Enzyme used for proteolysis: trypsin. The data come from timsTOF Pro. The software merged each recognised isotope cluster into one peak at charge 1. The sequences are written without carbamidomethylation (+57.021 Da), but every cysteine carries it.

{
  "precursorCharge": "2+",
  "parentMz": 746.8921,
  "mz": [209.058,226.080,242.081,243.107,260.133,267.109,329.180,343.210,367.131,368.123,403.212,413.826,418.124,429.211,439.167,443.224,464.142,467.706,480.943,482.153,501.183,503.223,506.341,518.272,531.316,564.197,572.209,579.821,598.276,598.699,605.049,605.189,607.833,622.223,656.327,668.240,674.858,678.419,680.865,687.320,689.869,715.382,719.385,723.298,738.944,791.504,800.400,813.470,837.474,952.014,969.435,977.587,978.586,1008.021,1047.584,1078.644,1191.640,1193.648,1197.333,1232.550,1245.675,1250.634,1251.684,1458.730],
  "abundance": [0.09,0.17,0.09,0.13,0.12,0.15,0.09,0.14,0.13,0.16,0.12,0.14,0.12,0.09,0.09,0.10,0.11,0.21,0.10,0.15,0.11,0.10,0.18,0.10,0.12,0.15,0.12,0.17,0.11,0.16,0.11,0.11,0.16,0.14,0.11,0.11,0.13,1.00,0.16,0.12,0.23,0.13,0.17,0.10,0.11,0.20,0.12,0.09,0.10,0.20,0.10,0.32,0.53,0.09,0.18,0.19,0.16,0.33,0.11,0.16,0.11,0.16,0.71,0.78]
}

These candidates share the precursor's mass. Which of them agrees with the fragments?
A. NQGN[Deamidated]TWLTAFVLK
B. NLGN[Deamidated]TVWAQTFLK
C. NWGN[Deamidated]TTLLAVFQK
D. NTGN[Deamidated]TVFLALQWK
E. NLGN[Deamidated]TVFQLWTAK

It is A, NQGN[Deamidated]TWLTAFVLK.

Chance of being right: 0.98
Assigned peaks: {"b2-NH3": 226.080, "b2": 243.107, "y4": 506.341, "y6": 678.419, "y12-H2O²⁺": 680.865, "y12²⁺": 689.869, "y7": 791.504, "b9-H2O": 969.435, "y8": 977.587, "y9": 1078.644, "y10": 1193.648}